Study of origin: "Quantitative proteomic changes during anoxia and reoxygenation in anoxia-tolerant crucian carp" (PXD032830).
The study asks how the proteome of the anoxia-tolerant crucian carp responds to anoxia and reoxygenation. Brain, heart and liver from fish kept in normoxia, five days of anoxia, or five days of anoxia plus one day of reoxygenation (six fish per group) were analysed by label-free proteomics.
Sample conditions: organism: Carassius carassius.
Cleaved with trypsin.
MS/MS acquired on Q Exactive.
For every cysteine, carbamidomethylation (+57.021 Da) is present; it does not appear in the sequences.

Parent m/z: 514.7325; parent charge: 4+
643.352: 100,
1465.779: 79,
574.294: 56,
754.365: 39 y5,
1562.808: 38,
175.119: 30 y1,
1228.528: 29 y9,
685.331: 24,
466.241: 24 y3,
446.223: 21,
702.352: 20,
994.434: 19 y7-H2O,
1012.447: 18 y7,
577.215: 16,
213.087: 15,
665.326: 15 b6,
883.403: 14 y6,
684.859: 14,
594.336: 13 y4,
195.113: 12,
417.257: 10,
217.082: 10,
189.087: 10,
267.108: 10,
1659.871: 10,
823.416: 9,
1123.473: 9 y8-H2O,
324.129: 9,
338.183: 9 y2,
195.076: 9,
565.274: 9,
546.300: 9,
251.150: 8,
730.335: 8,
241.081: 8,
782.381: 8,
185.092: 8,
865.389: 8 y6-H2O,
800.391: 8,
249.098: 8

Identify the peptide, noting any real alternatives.
IIHEDGYSEEECKQYR - 0.99
Probable second peptide in the scan: ETAPPPPPKEEELPENKR (4+, m/z 515.27): y3 = 417.257; y4 = 546.300; y5 = 643.352; y13 = 1562.808; y14 = 1659.871